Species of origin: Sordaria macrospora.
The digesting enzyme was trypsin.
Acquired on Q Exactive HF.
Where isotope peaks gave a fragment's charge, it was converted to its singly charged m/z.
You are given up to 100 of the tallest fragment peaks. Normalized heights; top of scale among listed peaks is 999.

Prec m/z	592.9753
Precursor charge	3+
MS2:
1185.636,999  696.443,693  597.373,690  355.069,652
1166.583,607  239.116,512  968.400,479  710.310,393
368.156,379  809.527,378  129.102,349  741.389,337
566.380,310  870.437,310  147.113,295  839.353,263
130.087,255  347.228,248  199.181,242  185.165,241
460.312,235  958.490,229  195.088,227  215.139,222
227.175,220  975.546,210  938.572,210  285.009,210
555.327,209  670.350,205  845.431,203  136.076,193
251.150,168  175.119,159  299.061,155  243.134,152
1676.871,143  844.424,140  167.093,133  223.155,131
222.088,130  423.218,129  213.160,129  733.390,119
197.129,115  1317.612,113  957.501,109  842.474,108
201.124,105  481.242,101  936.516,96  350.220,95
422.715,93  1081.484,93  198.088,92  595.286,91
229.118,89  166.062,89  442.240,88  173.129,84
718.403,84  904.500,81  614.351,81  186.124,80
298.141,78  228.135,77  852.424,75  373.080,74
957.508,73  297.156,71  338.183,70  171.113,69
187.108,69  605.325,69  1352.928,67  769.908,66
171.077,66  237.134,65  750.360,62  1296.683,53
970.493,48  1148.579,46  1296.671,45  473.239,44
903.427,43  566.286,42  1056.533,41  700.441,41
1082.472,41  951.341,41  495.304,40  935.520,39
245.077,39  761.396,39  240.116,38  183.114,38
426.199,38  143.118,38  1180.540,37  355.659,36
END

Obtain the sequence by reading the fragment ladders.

The precursor has m/z 592.9753 and charge 3+, which gives a neutral mass of 1775.904 Da.

The y series goes from the C-terminus, and its starting value is water plus a proton (19.018):
y1 147.113: +128.095 = K
y3 347.228: +200.115 = possibly L/I + S, or T + V (order not shown)
y4 460.312: +113.084 = L/I
y5 597.373: +137.061 = H
y6 696.443: +99.070 = V
y7 809.527: +113.084 = L/I
y8 938.572: +129.045 = E
y? 1296.683: +358.111 = a gap, left open
The whole peptide (MH+) lies 480.23 above the last y ion, matching a gap, left open

Here is the b series, read from the N-terminus and starting from a proton (1.007):
b2 239.116: +238.109 = possibly H + T (order not shown)
b3 368.156: +129.040 = E
b4 481.242: +113.086 = L/I
b5 595.286: +114.044 = N
b6 710.310: +115.024 = D
b7 839.353: +129.043 = E
b8 968.400: +129.047 = E
b9 1081.484: +113.084 = L/I
b10 1180.540: +99.056 = V
b11 1317.612: +137.072 = H

Partial sequence: (238.109 Da)ELNDEELVHL(200.115 Da)K. Each L may be isoleucine.

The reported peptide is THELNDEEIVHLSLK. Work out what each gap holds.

- TH: calculated 238.107, observed 238.109
- SL: calculated 200.116, observed 200.115
Its calculated mass is 1775.905 Da, and the precursor gives 1775.904.

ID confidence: firm
Annotation:
ion	m/z
y1	147.113
y3	347.228
y4	460.312
y5	597.373
y6	696.443
y7	809.527
y8	938.572
y11	1296.683
y13++	769.908
b2	239.116
b3	368.156
b4	481.242
b5	595.286
b6	710.310
b6++	355.659
b7	839.353
b8	968.400
b9	1081.484
b10	1180.540
b11	1317.612
y1-H2O	129.102
y1-NH3	130.087
y13-NH3++	761.396
b13-H2O++	750.360
internal HLS	338.183
internal IVH	350.220